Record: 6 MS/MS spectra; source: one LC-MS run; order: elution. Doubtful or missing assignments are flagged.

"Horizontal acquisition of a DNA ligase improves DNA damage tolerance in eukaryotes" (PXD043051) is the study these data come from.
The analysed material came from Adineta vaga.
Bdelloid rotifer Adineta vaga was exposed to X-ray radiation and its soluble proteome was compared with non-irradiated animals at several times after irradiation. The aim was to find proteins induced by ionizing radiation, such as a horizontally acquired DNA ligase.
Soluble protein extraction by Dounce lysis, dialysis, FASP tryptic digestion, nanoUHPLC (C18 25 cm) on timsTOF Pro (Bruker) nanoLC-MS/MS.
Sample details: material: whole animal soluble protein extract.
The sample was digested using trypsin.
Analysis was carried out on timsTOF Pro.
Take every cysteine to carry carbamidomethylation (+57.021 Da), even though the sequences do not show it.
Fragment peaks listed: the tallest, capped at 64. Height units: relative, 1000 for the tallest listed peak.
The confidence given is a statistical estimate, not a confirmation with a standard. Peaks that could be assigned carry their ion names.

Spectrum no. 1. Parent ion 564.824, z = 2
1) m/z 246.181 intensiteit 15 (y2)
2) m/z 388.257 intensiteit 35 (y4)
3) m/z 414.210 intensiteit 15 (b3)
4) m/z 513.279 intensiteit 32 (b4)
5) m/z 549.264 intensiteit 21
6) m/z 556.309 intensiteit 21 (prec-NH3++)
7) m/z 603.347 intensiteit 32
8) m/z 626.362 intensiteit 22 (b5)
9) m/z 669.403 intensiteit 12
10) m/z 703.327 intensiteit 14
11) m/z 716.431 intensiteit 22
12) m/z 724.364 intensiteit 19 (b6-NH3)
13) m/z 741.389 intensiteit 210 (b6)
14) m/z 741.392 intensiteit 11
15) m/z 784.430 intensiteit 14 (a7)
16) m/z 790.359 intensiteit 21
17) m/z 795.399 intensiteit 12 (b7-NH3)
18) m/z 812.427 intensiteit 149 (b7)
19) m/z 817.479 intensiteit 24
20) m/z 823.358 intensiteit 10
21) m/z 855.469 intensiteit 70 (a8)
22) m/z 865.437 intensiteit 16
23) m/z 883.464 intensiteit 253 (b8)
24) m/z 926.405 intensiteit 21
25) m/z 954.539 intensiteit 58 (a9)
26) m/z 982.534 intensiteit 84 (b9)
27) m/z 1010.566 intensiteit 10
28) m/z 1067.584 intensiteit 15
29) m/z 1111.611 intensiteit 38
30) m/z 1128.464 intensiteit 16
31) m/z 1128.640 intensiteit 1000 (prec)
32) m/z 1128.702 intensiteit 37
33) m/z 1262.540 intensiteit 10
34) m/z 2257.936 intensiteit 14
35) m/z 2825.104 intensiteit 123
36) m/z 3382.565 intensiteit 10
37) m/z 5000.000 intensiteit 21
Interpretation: RQEVLDAAVK
Match confidence: confident
Other candidates: none found
Calculated mass: 1127.6299 Da
Measured neutral mass: 1127.633 Da

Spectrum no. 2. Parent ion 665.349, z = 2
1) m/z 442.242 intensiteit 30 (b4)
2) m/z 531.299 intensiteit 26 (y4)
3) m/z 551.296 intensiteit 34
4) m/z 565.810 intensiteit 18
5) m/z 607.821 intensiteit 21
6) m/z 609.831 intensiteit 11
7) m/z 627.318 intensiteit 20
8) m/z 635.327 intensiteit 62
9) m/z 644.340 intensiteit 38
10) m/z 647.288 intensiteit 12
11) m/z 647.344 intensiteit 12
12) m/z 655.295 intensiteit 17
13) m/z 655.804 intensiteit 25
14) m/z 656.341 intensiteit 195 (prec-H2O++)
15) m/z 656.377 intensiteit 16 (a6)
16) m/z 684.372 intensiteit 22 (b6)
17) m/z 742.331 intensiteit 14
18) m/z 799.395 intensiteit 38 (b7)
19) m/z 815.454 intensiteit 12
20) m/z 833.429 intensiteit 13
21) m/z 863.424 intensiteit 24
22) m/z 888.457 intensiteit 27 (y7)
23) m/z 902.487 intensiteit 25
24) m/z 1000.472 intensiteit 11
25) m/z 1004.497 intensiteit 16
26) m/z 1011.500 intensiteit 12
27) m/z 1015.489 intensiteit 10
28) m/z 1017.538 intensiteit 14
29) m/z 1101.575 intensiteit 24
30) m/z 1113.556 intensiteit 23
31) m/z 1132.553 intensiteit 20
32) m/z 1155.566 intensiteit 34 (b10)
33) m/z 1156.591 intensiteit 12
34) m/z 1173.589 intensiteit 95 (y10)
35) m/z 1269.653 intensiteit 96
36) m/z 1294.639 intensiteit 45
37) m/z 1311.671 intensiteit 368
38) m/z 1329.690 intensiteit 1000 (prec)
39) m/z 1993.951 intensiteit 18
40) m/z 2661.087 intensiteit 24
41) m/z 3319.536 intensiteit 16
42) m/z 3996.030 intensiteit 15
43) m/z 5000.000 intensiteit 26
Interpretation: RLGDLEDEARR
Match confidence: confident
Other candidates: none found
Calculated mass: 1328.6797 Da
Measured neutral mass: 1328.683 Da

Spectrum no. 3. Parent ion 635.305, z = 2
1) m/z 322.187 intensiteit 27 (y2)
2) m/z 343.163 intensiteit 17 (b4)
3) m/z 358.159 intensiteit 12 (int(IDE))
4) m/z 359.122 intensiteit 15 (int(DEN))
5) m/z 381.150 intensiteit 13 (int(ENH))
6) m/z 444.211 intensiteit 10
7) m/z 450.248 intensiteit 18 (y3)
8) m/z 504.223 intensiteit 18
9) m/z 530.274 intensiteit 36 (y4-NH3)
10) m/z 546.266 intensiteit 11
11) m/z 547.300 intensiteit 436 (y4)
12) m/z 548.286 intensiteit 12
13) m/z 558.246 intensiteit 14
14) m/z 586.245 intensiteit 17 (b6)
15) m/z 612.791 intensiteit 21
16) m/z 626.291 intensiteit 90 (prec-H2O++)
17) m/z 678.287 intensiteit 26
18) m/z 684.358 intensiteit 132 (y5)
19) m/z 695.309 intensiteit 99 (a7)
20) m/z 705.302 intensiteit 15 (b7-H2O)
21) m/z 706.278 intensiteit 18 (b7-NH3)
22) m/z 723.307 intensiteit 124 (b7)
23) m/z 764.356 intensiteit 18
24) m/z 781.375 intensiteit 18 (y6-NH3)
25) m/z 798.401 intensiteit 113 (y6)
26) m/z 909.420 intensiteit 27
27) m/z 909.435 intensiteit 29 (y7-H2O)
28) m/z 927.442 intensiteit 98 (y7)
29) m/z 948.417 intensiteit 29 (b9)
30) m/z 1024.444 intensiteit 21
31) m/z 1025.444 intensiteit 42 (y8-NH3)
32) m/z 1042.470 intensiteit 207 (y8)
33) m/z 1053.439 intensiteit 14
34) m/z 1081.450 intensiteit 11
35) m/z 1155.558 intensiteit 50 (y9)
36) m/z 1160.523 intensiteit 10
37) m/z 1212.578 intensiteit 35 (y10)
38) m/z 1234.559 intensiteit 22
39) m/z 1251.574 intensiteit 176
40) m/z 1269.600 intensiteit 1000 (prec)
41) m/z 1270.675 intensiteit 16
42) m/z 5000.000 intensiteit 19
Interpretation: GGIDENHPQFR
Match confidence: confident
Other candidates: none found
Calculated mass: 1268.5898 Da
Measured neutral mass: 1268.595 Da

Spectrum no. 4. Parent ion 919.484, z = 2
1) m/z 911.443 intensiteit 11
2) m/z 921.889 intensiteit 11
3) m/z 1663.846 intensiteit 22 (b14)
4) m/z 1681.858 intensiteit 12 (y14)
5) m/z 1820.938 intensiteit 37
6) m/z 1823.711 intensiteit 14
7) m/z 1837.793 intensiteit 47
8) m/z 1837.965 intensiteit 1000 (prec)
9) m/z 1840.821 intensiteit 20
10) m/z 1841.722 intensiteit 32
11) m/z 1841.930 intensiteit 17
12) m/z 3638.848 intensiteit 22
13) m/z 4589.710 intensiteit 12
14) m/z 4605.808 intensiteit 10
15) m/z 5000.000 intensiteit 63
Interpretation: RLQPIGLENNEENRR
Match confidence: possible
Other candidates: none found
Measured neutral mass: 1836.953 Da

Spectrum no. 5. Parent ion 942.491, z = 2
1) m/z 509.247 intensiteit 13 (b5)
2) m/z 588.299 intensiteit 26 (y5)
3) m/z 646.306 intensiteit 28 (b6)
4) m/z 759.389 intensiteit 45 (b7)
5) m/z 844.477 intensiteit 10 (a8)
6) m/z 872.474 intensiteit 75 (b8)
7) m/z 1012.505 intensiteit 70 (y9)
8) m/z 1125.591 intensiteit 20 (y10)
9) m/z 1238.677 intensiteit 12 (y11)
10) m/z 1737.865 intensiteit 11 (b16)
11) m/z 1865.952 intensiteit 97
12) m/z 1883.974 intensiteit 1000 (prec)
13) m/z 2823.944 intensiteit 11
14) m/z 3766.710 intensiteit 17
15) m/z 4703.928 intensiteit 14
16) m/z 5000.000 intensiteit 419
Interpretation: VGTNHHLIPVNNPETNK
Match confidence: probable
Other candidates: none found
Calculated mass: 1882.9650 Da
Measured neutral mass: 1882.967 Da

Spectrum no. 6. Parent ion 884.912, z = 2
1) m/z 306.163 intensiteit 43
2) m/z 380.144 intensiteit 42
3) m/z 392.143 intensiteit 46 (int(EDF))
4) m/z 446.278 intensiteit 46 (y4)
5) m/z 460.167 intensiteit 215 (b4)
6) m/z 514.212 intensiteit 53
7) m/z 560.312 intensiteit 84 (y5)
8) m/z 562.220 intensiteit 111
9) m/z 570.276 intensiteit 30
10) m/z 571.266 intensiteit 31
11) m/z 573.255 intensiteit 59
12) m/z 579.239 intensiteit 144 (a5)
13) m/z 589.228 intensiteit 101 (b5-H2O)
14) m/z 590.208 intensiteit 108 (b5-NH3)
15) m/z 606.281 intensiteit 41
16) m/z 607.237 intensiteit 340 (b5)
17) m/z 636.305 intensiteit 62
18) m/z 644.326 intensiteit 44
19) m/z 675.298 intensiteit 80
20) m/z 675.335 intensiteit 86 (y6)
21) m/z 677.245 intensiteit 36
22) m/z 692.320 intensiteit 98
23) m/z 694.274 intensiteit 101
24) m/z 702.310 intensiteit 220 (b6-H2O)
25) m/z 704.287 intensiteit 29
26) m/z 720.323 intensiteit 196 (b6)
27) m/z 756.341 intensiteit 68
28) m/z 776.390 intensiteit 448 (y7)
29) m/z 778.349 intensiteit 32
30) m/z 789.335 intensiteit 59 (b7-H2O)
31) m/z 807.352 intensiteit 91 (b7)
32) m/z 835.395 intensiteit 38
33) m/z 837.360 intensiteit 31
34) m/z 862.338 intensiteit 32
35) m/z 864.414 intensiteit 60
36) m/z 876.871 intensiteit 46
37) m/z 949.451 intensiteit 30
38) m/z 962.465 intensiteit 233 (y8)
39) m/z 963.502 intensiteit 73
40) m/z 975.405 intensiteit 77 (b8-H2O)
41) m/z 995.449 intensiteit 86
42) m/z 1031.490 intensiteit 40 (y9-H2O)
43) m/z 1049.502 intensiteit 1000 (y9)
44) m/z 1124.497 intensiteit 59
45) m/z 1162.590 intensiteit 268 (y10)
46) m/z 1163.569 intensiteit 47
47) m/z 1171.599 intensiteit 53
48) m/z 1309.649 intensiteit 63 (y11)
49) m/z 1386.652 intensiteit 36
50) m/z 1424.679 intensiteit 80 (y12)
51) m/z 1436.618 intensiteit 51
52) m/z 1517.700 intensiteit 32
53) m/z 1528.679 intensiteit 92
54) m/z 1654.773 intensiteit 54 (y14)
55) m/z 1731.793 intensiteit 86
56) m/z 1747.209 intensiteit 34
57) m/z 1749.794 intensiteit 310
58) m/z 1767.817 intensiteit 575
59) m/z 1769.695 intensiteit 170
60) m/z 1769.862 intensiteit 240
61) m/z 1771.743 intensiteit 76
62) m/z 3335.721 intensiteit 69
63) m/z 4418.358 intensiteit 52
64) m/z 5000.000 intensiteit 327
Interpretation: NTEDFISWTDNSAIR
Match confidence: confident
Other candidates: none found
Calculated mass: 1767.8064 Da
Measured neutral mass: 1767.809 Da